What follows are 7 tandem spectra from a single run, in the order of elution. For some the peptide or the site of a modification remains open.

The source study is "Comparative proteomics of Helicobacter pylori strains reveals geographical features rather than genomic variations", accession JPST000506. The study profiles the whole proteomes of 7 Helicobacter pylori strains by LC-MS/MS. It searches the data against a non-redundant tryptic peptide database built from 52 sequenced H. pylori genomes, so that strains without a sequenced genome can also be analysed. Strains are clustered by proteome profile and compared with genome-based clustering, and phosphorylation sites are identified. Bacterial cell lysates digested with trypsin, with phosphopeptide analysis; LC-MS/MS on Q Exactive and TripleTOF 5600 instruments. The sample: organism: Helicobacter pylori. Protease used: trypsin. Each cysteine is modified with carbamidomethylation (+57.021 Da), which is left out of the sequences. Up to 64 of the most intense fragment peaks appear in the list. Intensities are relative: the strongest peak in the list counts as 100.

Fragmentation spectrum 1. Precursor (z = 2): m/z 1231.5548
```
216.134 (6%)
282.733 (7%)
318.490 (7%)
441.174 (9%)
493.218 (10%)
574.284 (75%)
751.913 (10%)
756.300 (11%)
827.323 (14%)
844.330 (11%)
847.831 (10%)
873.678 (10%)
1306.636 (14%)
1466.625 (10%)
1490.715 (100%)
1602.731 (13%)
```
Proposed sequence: ETNNANEAQPSPYATQTAPENSK - 60%
Observed mass: 2461.095 Da
Annotated peaks: 574.284 is y5, 1306.636 is y12, 1490.715 is y14, 844.330 is b8, 216.134 is y2-H2O, 441.174 is b4-H2O, 827.323 is b8-NH3

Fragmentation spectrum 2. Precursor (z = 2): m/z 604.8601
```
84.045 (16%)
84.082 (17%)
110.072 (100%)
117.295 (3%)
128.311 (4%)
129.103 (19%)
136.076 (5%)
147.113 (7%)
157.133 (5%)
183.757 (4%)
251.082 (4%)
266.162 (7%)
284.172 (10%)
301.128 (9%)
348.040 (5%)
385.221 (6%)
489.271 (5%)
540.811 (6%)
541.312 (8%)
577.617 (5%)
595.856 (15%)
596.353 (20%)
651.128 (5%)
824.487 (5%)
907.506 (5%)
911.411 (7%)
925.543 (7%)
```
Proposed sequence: RLLEQALTHK - 90%
Calculated mass: 1207.7037 Da | Precursor mass error: +1.6 ppm | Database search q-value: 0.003 | Observed mass: 1207.706 Da
Annotated peaks: 147.113 is y1, 284.172 is y2, 385.221 is y3, 824.487 is b7, 925.543 is b8, 129.103 is y1-H2O, 266.162 is y2-H2O, 595.856 is precursor-H2O++, 596.353 is precursor-NH3++, 84.045 is imm. E-H2O, 84.082 is imm. K-NH3, 110.072 is imm. H

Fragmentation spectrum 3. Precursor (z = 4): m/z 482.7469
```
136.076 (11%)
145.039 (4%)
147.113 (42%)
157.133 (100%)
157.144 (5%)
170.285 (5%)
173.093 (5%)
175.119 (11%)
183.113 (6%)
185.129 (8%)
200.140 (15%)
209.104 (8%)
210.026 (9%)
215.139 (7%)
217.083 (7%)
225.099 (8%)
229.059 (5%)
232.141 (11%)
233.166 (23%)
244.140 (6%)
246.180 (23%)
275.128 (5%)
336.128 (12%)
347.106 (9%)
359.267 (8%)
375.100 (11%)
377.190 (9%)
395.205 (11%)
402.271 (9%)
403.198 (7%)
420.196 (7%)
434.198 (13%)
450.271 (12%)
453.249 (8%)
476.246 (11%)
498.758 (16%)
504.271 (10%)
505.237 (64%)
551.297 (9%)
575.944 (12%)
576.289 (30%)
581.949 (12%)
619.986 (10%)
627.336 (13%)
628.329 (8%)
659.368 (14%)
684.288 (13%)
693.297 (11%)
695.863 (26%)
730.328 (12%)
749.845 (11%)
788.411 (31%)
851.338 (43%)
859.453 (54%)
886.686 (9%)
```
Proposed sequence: ALESHHASVHAEANDLVK - 99%
Calculated mass: 1926.9548 Da | Precursor mass error: +1.9 ppm | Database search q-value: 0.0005 | Observed mass: 1926.958 Da
Annotated peaks: 147.113 is y1, 246.180 is y2, 359.267 is y3, 659.368 is y6, 788.411 is y7, 859.453 is y8, 498.758 is y9++, 627.336 is y12++, 695.863 is y13++, 581.949 is y16+++, 185.129 is b2, 157.133 is a2, 209.104 is int HA, 217.083 is int ES, 225.099 is int SH, 275.128 is int HH, 395.205 is int HASV

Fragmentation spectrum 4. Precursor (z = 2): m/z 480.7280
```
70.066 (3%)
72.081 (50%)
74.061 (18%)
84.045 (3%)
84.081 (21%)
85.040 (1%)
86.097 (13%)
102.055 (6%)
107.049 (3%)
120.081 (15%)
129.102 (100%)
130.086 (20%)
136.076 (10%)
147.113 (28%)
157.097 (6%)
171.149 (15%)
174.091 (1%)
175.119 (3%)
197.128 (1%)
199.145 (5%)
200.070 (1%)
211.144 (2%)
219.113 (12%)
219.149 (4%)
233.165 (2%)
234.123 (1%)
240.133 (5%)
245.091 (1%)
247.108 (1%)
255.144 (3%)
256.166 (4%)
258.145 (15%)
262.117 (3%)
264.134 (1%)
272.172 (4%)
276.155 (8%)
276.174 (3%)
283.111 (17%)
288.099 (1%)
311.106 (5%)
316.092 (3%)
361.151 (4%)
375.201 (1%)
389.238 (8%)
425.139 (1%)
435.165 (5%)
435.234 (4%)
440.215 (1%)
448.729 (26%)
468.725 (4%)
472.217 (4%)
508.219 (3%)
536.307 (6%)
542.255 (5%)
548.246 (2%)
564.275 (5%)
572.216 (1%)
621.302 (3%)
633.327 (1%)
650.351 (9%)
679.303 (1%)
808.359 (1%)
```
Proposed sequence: M[+15.9949]YNFLEK - 99%
Calculated mass: 959.4423 Da | Precursor mass error: -0.8 ppm | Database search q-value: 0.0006 | Observed mass: 959.441 Da
Annotated peaks: 147.113 is y1, 276.155 is y2, 389.238 is y3, 536.307 is y4, 650.351 is y5, 311.106 is b2, 572.216 is b4, 129.102 is y1-H2O, 130.086 is y1-NH3, 258.145 is y2-H2O, 633.327 is y5-NH3, 247.108 is b2-CH4SO, 361.151 is b3-CH4SO, 508.219 is b4-CH4SO, 621.302 is b5-CH4SO, 283.111 is a2, 448.729 is precursor-CH4SO++, 472.217 is precursor-NH3++, 375.201 is int NFL, 84.045 is imm. E-H2O, 84.081 is imm. K-NH3, 86.097 is imm. L/I, 102.055 is imm. E, 120.081 is imm. F, 136.076 is imm. Y
Apparently also in the isolation window: GVVVFKEDEYPR, 3+, precursor 479.92. Ions: 157.097 is b2, 175.119 is y1, 256.166 is b3, 272.172 is y2, 435.234 is y3, 564.275 is y4, 679.303 is y5

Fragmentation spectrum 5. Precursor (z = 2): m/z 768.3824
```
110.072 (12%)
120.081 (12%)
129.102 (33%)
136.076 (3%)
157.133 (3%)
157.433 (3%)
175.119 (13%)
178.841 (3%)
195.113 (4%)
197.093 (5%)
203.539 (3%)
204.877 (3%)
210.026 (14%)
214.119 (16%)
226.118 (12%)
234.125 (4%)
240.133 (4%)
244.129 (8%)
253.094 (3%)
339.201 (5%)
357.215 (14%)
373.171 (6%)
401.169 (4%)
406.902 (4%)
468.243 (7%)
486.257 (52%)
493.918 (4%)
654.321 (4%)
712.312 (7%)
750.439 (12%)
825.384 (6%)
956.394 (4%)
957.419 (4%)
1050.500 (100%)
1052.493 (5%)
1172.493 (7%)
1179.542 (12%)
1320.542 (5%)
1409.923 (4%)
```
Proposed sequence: IDKEPQLTEFCR - 99%
Calculated mass: 1534.7450 Da | Precursor mass error: +3.4 ppm | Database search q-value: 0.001 | Observed mass: 1534.750 Da
Annotated peaks: 175.119 is y1, 712.312 is y5, 825.384 is y6, 1050.500 is y8, 1179.542 is y9, 654.321 is y10++, 357.215 is b3, 486.257 is b4, 339.201 is b3-H2O, 468.243 is b4-H2O, 226.118 is int PQ, 244.129 is int DK, 373.171 is int DKE, 120.081 is imm. F

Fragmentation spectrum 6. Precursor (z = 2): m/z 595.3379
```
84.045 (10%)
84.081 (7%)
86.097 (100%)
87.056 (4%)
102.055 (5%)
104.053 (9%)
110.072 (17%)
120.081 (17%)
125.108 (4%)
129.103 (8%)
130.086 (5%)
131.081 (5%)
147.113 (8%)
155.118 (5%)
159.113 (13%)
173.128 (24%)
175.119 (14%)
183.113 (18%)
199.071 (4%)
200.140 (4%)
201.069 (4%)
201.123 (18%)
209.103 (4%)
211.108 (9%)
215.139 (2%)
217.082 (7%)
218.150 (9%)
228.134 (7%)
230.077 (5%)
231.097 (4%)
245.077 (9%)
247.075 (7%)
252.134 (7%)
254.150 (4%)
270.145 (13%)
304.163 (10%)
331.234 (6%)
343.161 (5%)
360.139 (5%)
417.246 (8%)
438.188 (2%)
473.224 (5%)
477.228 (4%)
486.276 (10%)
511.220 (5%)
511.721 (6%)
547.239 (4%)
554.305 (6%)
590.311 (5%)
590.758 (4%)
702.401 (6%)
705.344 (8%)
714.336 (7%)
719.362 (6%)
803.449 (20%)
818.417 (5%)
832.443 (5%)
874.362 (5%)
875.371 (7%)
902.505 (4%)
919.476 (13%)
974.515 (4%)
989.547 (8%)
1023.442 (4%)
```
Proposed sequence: LSSVTEEIIAK - 99%
Calculated mass: 1188.6602 Da | Precursor mass error: +0.9 ppm | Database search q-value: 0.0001 | Observed mass: 1188.661 Da
Annotated peaks: 147.113 is y1, 218.150 is y2, 331.234 is y3, 702.401 is y6, 803.449 is y7, 989.547 is y9, 201.123 is b2, 129.103 is y1-H2O, 130.086 is y1-NH3, 200.140 is y2-H2O, 486.276 is y9-H2O++, 183.113 is b2-H2O, 270.145 is b3-H2O, 173.128 is a2, 231.097 is int TE, 360.139 is int TEE, 473.224 is int TEEI, 84.045 is imm. E-H2O, 84.081 is imm. K-NH3, 86.097 is imm. L/I, 102.055 is imm. E
Apparently also in the isolation window: LNDEESAFCCHLER, 3+, precursor 593.92. Ions: 175.119 is y1, 228.134 is b2, 304.163 is y2, 343.161 is b3, 417.246 is y3, 554.305 is y4, 714.336 is y5, 874.362 is y6

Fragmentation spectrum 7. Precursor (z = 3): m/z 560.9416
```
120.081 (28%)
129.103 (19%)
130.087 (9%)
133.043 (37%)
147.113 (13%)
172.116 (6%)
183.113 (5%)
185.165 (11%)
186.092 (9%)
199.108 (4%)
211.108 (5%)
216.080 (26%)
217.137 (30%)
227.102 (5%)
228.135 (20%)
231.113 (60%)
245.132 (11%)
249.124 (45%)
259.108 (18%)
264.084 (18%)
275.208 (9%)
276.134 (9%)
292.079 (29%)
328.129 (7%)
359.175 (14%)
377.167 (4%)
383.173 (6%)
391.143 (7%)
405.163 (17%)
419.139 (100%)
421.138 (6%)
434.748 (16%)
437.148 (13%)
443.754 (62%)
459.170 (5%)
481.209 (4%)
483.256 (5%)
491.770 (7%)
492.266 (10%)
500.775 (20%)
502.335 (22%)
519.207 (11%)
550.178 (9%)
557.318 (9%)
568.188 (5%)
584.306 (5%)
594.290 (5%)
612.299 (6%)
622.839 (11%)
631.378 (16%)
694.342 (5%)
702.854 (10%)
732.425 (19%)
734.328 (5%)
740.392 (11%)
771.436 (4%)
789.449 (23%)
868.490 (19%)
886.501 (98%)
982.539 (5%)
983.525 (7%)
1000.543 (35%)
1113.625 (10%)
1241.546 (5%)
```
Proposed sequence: EFCMINPGTEGGIKK - 99%
Calculated mass: 1679.8011 Da | Precursor mass error: +1.1 ppm | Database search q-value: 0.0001 | Observed mass: 1679.803 Da
Annotated peaks: 147.113 is y1, 275.208 is y2, 502.335 is y5, 631.378 is y6, 732.425 is y7, 789.449 is y8, 886.501 is y9, 443.754 is y9++, 1000.543 is y10, 500.775 is y10++, 1113.625 is y11, 557.318 is y11++, 622.839 is y12++, 702.854 is y13++, 437.148 is b3, 568.188 is b4, 129.103 is y1-H2O, 130.087 is y1-NH3, 771.436 is y8-H2O, 868.490 is y9-H2O, 434.748 is y9-H2O++, 982.539 is y10-H2O, 983.525 is y10-NH3, 491.770 is y10-H2O++, 492.266 is y10-NH3++, 694.342 is y13-NH3++, 259.108 is b2-H2O, 419.139 is b3-H2O, 550.178 is b4-H2O, 249.124 is a2, 217.137 is int MI-CO, 228.135 is int IN, 245.132 is int MI, 264.084 is int CM-CO, 292.079 is int CM, 359.175 is int MIN, 405.163 is int CMI, 519.207 is int CMIN, 120.081 is imm. F, 133.043 is imm. C(cam)